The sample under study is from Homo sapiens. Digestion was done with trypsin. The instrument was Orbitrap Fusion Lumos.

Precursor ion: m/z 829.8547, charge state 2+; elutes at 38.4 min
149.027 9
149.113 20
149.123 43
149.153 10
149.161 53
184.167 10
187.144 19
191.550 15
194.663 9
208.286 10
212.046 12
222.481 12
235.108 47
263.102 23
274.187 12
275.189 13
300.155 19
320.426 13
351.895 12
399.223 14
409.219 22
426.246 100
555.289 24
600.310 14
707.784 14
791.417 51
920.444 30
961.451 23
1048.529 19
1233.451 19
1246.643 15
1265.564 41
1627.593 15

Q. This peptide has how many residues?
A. 14 amino acid residues.

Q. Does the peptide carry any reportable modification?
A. Yes. To be listed: carbamidomethylation on C5.

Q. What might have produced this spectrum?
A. DFMGC[Carbamidomethyl]QEHVEPGPR (0.99)

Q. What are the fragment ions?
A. 235.11 a2+ | 263.10 b2+ | 409.22 y4-NH3+ | 426.25 y4+ | 555.29 y5+ | 791.42 y7+ | 920.44 y8+ | 1048.53 y9+ | 1233.45 b10+ | 1265.56 y11+

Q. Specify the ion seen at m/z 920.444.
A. mz=920.444; ion=y8+; description=the last 8 residues (EHVEPGPR), charge 1+

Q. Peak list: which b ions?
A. b2 and b10.

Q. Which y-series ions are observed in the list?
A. y4, y5, y7, y8, y9 and y11.